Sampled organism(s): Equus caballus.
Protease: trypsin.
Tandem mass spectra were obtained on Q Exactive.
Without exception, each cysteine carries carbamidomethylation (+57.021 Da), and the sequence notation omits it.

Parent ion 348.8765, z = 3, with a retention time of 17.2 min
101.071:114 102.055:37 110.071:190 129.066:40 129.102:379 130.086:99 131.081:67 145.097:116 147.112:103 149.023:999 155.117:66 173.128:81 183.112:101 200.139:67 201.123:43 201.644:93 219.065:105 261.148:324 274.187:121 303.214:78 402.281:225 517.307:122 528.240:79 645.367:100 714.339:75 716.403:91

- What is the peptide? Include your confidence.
  * KVTAQDVRK	99%

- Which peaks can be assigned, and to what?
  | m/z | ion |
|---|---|
| 101.071 | immonium Q |
| 129.102 | y1-H2O |
| 130.086 | y1-NH3 |
| 147.112 | y1 |
| 201.644 | y3^2 |
| 303.214 | y2 |
| 402.281 | y3 |
| 517.307 | y4 |
| 645.367 | y5 |
| 716.403 | y6 |

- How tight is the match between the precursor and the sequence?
  The error is -1.0 ppm, given a calculated m/z of 348.8769.

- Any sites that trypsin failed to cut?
  The missed-cleavage count is 2, with no cut after K1 and R8.

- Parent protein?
  Moesin (MSN, A0A3Q2HM18), residues 68 to 76.

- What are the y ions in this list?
  y1, y2, y3, y4, y5 and y6.